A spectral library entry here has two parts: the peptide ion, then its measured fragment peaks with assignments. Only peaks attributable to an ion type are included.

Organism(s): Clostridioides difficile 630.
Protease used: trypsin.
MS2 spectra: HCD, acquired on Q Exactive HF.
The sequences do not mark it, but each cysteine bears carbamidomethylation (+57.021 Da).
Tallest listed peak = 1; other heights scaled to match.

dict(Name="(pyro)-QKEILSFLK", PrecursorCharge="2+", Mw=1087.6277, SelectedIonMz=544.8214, ms2=[(120.0810, 0.43, "immonium F"), (129.1025, 1.00, "y1-H2O"), (130.0871, 0.42, "y1-NH3"), (147.1132, 0.44, "y1"), (222.1243, 0.11, "b2-H2O"), (240.1350, 0.44, "b2"), (260.1986, 0.23, "y2"), (351.1677, 0.29, "b3-H2O"), (369.1790, 0.28, "b3"), (407.2678, 0.10, "y3"), (494.2971, 0.41, "y4"), (607.3812, 0.56, "y5"), (720.4672, 0.13, "y6"), (849.5195, 0.21, "y7")])
Estimated confidence: 0.99